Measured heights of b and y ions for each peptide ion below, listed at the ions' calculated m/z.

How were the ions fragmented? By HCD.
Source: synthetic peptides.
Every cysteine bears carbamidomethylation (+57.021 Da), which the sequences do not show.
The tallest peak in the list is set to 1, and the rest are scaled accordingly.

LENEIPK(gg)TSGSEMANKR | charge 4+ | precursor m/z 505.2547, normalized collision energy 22
243.134 0.14 (b2)
310.171 0.03 (y5++)
357.177 0.09 (b3)
418.208 0.01 (y7++)
446.719 0.04 (y8++)
473.905 1.00 (y12+++)
486.219 0.21 (b4)
490.235 0.14 (y9++)
511.600 0.07 (y13+++)
540.759 0.26 (y10++)
554.614 0.02 (y14+++)
592.301 0.03 (b10++)
592.628 0.29 (y15+++)
599.304 0.16 (b5)
635.643 0.09 (y16+++)
661.828 0.04 (y11++)
710.354 0.41 (y12++)
766.896 0.05 (y13++)

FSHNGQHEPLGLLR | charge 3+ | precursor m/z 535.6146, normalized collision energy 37
175.119 0.17 (y1)
235.108 0.02 (b2)
288.203 0.04 (y2)
334.726 0.06 (y6++)
336.148 0.03 (b6++)
372.167 0.05 (b3)
401.287 0.02 (y3)
404.678 0.10 (b7++)
458.309 0.27 (y4)
469.199 0.04 (b8++)
486.210 0.02 (b4)
543.231 0.03 (b5)
571.393 0.17 (y5)
617.339 0.03 (y11++)
668.445 1.00 (y6)
671.290 0.12 (b6)
685.868 0.02 (y12++)
729.384 0.02 (y13++)
797.488 0.11 (y7)
808.349 0.04 (b7)
934.547 0.05 (y8)
937.391 0.01 (b8)
1119.627 0.02 (y10)

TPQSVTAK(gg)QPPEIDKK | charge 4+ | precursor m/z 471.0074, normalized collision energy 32
138.108 0.05 (y2++)
147.113 0.37 (y1)
199.108 0.17 (b2)
252.163 0.06 (y4++)
275.208 0.59 (y2)
276.160 0.04 (y7+++)
327.166 0.08 (b3)
365.211 0.16 (y6++)
390.235 0.30 (y3)
413.737 0.72 (y7++)
414.198 0.25 (b4)
423.238 0.05 (y10+++)
464.248 0.04 (b8++)
477.766 0.03 (y8++)
503.319 0.35 (y4)
513.267 0.24 (b5)
528.278 0.07 (b9++)
598.835 0.12 (y9++)
625.330 0.07 (b11++)
632.361 0.23 (y5)
634.354 0.08 (y10++)
684.878 0.08 (y11++)
685.352 0.16 (b7)
729.414 0.73 (y6)
826.467 1.00 (y7)
954.525 0.04 (y8)

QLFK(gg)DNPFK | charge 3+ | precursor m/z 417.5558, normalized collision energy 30
147.113 0.42 (y1)
196.121 0.27 (y3++)
242.150 0.06 (b2)
294.181 0.42 (y2)
389.218 0.05 (b3)
391.234 1.00 (y3)
431.725 0.05 (y6++)
505.277 0.27 (y4)
561.801 0.02 (y8++)
620.304 0.36 (y5)
631.356 0.03 (b4)
746.383 0.02 (b5)
862.442 0.06 (y6)

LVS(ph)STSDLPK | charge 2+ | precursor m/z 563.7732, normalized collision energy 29
147.113 0.22 (y1)
213.160 0.47 (b2)
244.166 0.74 (y2)
357.250 0.29 (y3)
380.158 0.13 (b3)
472.277 0.07 (y4)
507.231 0.10 (y9++)
559.309 0.14 (y5)
660.356 0.21 (y6)
747.388 0.33 (y7)
770.297 0.05 (b7)
914.387 1.00 (y8)
1013.455 0.07 (y9)

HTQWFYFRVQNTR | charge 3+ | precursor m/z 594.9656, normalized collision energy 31
175.119 0.09 (y1)
239.114 0.33 (b2)
276.167 0.01 (y2)
367.172 0.03 (b3)
390.210 0.02 (y3)
460.757 0.02 (y7++)
518.268 0.03 (y4)
542.288 0.06 (y8++)
553.252 0.02 (b4)
583.780 0.02 (b8++)
615.823 0.12 (y9++)
617.337 0.05 (y5)
700.320 0.04 (b5)
708.862 0.29 (y10++)
772.891 0.84 (y11++)
804.889 0.02 (b12++)
823.415 1.00 (y12++)
863.383 0.01 (b6)